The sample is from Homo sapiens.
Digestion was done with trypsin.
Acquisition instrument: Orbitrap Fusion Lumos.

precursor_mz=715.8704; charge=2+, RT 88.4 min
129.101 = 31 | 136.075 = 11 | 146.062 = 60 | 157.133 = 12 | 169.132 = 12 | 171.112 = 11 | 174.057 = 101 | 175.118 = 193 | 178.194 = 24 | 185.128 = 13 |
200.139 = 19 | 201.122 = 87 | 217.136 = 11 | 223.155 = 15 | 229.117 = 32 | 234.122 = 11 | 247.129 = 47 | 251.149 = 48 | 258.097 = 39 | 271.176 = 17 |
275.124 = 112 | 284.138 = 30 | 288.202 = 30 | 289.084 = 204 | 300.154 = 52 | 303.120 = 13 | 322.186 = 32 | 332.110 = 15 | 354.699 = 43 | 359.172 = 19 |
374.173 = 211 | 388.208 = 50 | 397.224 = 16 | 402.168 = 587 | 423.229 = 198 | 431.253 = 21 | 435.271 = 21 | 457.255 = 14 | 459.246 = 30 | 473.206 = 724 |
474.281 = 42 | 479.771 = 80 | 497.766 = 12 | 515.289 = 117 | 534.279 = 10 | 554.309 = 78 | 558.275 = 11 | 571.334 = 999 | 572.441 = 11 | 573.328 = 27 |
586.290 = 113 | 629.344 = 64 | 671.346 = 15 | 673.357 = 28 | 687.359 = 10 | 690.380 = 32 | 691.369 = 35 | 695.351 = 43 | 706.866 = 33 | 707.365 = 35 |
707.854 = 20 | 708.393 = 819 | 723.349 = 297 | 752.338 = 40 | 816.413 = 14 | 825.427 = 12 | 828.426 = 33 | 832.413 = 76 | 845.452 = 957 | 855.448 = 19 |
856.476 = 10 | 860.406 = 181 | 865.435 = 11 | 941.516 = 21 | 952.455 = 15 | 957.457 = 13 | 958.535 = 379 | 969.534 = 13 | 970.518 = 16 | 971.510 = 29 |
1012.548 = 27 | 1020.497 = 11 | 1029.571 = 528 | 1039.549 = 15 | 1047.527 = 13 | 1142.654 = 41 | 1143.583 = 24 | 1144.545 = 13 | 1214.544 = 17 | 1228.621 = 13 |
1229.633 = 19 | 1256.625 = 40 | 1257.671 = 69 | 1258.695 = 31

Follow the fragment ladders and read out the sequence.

For the precursor at m/z 715.8704 in charge state 2+, the neutral mass is 1429.726 Da.

Here is the y series, read from the C-terminus and starting from water plus a proton (19.018):
y1 175.118: +156.100 = R
y2 288.202: +113.084 = L/I
y3 474.281: +186.079 = W
y4 571.334: +97.053 = P
y5 708.393: +137.059 = H
y6 845.452: +137.059 = H
y7 958.535: +113.083 = L/I
y8 1029.571: +71.036 = A
y9 1142.654: +113.083 = L/I
y10 1257.671: +115.017 = D
Interval from the last y ion to the full peptide (MH+): 173.06 = M with the terminal +42.01

b series, read from the N-terminus, beginning at a proton (1.007):
b1 174.057: +173.050 = M with the terminal +42.01
b2 289.084: +115.027 = D
b3 402.168: +113.084 = L/I
b4 473.206: +71.038 = A
b5 586.290: +113.084 = L/I
b6 723.349: +137.059 = H
b7 860.406: +137.057 = H
b8 957.457: +97.051 = P
b10 1256.625: +299.168 = possibly L/I + W
From the last b ion to the whole peptide (MH+ - H2O): 156.10 = R

The peptide matched here is [+42.0106]-MDIAIHHPWIR; its mass is calculated as 1429.729 Da. The mass differences alone cannot distinguish L from I.

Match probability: 0.99
Peak assignments:
m/z 175.118: y1 +R
m/z 288.202: y2 +I
m/z 474.281: y3 +W
m/z 571.334: y4 +P
m/z 708.393: y5 +H
m/z 354.699: y5²⁺
m/z 845.452: y6 +H
m/z 423.229: y6²⁺
m/z 958.535: y7 +I
m/z 479.771: y7²⁺
m/z 1029.571: y8 +A
m/z 515.289: y8²⁺
m/z 1142.654: y9 +I
m/z 1257.671: y10 +D
m/z 629.344: y10²⁺
m/z 174.057: b1 +[+42.0106]-M
m/z 289.084: b2 +D
m/z 402.168: b3 +I
m/z 473.206: b4 +A
m/z 586.290: b5 +I
m/z 723.349: b6 +H
m/z 860.406: b7 +H
m/z 957.457: b8 +P
m/z 1256.625: b10 +WI
m/z 271.176: y2-NH3
m/z 457.255: y3-NH3
m/z 554.309: y4-NH3
m/z 691.369: y5-NH3
m/z 828.426: y6-NH3
m/z 941.516: y7-NH3
m/z 1012.548: y8-NH3
m/z 146.062: a1
m/z 374.173: a3
m/z 695.351: a6
m/z 832.413: a7
m/z 1228.621: a10
m/z 706.866: precursor-H2O²⁺
m/z 157.133: internal-IA-CO
m/z 185.128: internal-IA
m/z 201.122: internal-DI-CO
m/z 223.155: internal-IH-CO
m/z 229.117: internal-DI
m/z 247.129: internal-HH-CO
m/z 251.149: internal-IH
m/z 275.124: internal-HH
m/z 284.138: internal-PW
m/z 300.154: internal-DIA
m/z 322.186: internal-AIH
m/z 388.208: internal-IHH
m/z 397.224: internal-PWI
m/z 435.271: internal-IAIH
m/z 459.246: internal-AIHH
m/z 534.279: internal-HPWI
m/z 707.365: precursor-H2O²⁺ iso1
m/z 1229.633: a10 iso1